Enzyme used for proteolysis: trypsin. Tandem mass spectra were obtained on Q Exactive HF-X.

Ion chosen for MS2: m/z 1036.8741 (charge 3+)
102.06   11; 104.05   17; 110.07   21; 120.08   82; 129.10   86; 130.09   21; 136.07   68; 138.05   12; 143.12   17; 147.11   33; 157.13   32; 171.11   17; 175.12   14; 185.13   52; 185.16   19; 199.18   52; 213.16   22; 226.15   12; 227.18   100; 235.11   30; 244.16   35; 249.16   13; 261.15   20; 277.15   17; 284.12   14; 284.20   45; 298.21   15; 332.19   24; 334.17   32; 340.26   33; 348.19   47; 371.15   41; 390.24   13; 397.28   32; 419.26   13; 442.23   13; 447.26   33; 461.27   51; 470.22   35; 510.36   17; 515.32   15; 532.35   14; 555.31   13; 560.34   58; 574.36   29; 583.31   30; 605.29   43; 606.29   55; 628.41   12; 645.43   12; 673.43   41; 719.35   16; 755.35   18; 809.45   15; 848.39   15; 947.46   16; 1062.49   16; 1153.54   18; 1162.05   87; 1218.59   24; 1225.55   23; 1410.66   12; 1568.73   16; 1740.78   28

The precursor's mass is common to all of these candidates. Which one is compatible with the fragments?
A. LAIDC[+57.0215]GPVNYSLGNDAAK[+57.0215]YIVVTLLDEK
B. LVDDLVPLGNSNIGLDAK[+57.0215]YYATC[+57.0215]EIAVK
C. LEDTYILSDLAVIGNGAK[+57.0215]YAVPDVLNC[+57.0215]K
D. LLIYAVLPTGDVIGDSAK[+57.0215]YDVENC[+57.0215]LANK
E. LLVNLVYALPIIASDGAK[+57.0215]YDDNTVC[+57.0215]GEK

Option D. Matching the b and y ions to the spectrum gives 4 for A, 2 for B, 1 for C, 17 for D and 2 for E.

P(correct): 90%
Peak identities: {"227.18": "b2", "1162.05": "y21^2", "129.10": "y1-H2O", "136.07": "Y immonium", "199.18": "a2", "461.27": "int. LIYA", "348.19": "int. IYA", "284.20": "int. AVL", "673.43": "b6", "371.15": "int. PTGD", "470.22": "int. PTGDV", "340.26": "b3", "447.26": "int. IYAV", "147.11": "y1", "334.17": "int. YAV", "583.31": "int. PTGDVI", "574.36": "b5", "1740.78": "y15", "1218.59": "y22^2", "332.19": "y3", "1225.55": "y10", "130.09": "y1-NH3", "261.15": "y2", "1153.54": "y21-NH3^2", "719.35": "y6", "947.46": "y8", "1062.49": "y9", "1568.73": "y13", "848.39": "y7", "390.24": "int. LIY", "645.43": "a6", "1410.66": "y11", "102.06": "E immonium"}